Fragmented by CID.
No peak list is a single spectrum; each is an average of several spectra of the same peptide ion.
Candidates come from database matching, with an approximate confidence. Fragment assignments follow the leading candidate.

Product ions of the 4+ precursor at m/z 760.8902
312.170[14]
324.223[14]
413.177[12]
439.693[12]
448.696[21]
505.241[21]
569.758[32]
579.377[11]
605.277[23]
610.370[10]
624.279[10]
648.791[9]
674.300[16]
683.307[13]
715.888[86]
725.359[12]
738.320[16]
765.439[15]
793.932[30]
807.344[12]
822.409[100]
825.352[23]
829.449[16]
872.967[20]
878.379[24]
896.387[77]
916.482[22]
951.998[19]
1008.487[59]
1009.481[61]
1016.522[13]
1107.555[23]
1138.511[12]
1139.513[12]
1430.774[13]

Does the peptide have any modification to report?
None to report.

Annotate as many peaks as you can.
312.170 is y2 +HR; 725.359 is y6; 822.409 is y7 +P; 1008.487 is y8 +W; 1107.555 is y9 +V; 1430.774 is y12 +PLL; 715.888 is y12++; 793.932 is y14++ +GV; 829.449 is y15++ +A; 872.967 is y16++ +S; 916.482 is y17++ +S; 951.998 is y18++ +A; 1016.522 is y19++ +E; 624.279 is b6; 738.320 is b7 +N; 825.352 is b8 +S; 413.177 is b8++; 896.387 is b9 +A; 448.696 is b9++; 1009.481 is b10 +L; 505.241 is b10++; 1138.511 is b11 +E; 569.758 is b11++; 605.277 is b12++ +A; 648.791 is b13++ +S; 807.344 is b8-H2O; 878.379 is b9-H2O; 439.693 is b9-H2O++; 683.307 is b14-H2O++; 324.223 is int(PLL); 1139.513 is b11 isotope

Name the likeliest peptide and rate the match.
VSHGGWNSALEASSAGVPLLVWPQLGDHR
Match confidence: very high, 99%